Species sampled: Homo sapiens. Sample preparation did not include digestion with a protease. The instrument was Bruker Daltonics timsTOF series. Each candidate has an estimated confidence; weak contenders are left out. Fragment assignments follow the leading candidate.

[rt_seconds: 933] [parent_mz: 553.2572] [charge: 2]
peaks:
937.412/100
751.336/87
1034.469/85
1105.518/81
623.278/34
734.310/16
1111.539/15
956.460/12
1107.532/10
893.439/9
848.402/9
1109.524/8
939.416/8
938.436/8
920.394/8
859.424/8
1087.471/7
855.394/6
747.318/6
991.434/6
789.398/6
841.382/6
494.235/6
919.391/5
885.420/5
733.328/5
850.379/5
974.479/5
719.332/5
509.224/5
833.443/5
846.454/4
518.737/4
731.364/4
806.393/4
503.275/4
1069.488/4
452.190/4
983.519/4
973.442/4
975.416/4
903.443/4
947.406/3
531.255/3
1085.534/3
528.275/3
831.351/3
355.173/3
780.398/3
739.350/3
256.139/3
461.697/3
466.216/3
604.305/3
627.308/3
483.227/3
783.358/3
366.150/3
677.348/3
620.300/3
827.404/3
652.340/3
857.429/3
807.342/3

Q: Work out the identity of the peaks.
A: y4 (494.24); y5 +E (623.28); y6 +Q (751.34); y7 +W (937.41); y8 +P (1034.47); b3 +APW (355.17); b4 +Q (483.23); b7 +ERS (855.39); b8 +T (956.46); y6-H2O (733.33); y6-NH3 (734.31); y7-H2O (919.39); y7-NH3 (920.39); y8-NH3(2+) (509.22); b8-H2O (938.44); b8-NH3 (939.42); a7 (827.40)

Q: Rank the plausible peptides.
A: APWQERSTM (prob. 0.99)